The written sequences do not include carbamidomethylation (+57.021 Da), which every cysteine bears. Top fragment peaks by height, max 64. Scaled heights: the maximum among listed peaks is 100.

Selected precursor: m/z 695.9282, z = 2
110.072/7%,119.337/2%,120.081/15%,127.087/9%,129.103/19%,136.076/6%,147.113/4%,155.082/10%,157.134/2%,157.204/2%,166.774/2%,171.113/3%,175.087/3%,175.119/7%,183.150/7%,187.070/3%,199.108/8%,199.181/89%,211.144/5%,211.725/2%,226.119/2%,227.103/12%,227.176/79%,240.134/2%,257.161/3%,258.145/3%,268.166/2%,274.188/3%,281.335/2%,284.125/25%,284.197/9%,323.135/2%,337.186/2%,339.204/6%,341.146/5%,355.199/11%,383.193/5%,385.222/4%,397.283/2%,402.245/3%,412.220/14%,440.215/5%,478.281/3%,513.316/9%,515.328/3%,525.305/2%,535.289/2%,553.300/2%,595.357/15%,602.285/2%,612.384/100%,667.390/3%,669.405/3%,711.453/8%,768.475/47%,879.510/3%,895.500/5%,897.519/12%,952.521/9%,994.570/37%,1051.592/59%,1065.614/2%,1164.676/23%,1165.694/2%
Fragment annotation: int. GP-CO (127.09) | int. GP (155.08) | int. LG (171.11) | int. PL-CO (183.15) | int. EG (187.07) | int. PE-CO (199.11) | a2 (199.18) | int. PL (211.14) | int. PE (227.10) | b2 (227.18) | y2-NH3 (257.16) | int. LGP (268.17) | y2 (274.19) | int. GPE (284.13) | int. LLG (284.20) | int. PLQ (339.20) | int. GPEG (341.15) | int. PEGV (383.19) | y3-NH3 (385.22) | b4 (397.28) | y3 (402.25) | y4 (515.33) | y5-NH3 (595.36) | y5 (612.38) | y6 (711.45) | y7 (768.48) | y8-H2O (879.51) | y8 (897.52) | y9 (994.57) | y10 (1051.59) | y11 (1164.68)
Peptide candidates:
#1 ILLGPEGVPLQRV, near certain, 99%
PTMs: none | Formula: C64H111N17O17 | Calculated mass: 1389.8344 Da | Precursor mass error: +5.4 ppm | Matched intensity: 79% | Source protein: Stabilin-1 (STAB1, Q9NY15) | Residues: 613-625 | Taxon: Homo sapiens | Observed mass: 1389.842 Da | Stretches of unproven order: R12-V13

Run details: Sample source (organism): Homo sapiens. Ion dissociation was performed by HCD.